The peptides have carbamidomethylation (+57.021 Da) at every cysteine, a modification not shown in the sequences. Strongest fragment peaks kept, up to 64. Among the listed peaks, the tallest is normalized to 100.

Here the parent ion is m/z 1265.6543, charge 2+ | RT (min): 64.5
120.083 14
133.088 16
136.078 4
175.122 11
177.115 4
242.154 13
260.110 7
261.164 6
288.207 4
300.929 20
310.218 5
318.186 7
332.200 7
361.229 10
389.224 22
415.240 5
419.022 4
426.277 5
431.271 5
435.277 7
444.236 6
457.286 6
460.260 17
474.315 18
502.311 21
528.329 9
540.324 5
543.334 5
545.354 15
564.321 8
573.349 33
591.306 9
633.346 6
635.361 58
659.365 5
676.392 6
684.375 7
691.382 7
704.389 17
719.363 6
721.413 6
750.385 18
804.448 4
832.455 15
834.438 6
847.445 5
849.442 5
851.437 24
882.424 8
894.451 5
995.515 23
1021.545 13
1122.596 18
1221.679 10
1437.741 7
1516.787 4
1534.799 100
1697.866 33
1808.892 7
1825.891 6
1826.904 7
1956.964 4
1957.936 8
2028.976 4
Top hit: AGLFLAMQYPSEIAGITNAEFMR [90%]
Molecular formula: C114H176N28O33S2; Theoretical neutral mass: 2529.2396 Da; Error: +21.5 ppm; Intensity explained: 35%; Cleavages seen: 8 of 22; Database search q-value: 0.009
Annotation: 120.083: imm. F; 136.078: imm. Y; 175.122: y1; 242.154: b3; 318.186: internal GLF; 332.200: internal FLA; 361.229: a4; 389.224: b4; 431.271: internal GLFL; 444.236: internal LAMQ; 474.315: a5; 502.311: b5; 545.354: a6; 573.349: b6; 676.392: a7; 704.389: b7; 832.455: b8; 995.515: b9; 1808.892: y16-H2O; 1826.904: y16; 1957.936: y17; 2028.976: y18

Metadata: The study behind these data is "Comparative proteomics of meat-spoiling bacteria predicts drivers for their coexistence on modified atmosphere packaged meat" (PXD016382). The sample: material: bacterial cells; medium: meat simulation medium; time: exponential growth phase. Proteins were digested with trypsin. Fragment spectra were generated by HCD and measured on Q Exactive HF-X.